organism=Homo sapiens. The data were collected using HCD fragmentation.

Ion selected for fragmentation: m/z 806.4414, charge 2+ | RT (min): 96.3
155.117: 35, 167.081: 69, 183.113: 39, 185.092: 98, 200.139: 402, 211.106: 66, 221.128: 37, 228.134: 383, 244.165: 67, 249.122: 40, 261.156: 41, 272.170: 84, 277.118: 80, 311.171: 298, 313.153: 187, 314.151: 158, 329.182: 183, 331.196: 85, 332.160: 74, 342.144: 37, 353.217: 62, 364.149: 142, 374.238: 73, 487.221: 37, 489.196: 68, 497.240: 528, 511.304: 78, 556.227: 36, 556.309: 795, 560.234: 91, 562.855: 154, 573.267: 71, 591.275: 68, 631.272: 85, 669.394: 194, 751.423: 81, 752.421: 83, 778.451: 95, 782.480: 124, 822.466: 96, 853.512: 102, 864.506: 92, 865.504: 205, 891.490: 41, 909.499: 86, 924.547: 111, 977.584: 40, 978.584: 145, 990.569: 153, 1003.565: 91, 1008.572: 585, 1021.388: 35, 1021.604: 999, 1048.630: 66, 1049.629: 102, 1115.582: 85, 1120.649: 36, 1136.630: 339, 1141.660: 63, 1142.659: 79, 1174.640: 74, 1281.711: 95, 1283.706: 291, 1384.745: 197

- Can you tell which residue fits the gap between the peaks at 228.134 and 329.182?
  A gap of 101.048 fits threonine (T), residue mass 101.048.

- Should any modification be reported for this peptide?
  None.

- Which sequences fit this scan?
  * NLTFDPAALLPGASPK | 99%

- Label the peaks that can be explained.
  * 244.165 = y2+ +PK
* 331.196 = y3+ +S
* 556.309 = y6+ +PGA
* 669.394 = y7+ +L
* 782.480 = y8+ +L
* 853.512 = y9+ +A
* 924.547 = y10+ +A
* 1021.604 = y11+ +P
* 511.304 = y11++
* 1136.630 = y12+ +D
* 1283.706 = y13+ +F
* 1384.745 = y14+ +T
* 228.134 = b2+ +NL
* 329.182 = b3+ +T
* 591.275 = b5+ +FD
* 211.106 = b2-NH3+
* 311.171 = b3-H2O+
* 573.267 = b5-H2O+
* 200.139 = a2+
* 167.081 = int. SP-H2O
* 185.092 = int. SP
* 221.128 = int. TF-CO
* 249.122 = int. TF
* 313.153 = int. PGAS
* 353.217 = int. PAAL
* 364.149 = int. TFD

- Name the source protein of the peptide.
  CapZ-interacting protein (RCSD1, Q6JBY9), residues 92 to 107.

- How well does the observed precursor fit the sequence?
  Compared with the calculated m/z (806.4407), the error amounts to +0.9 ppm.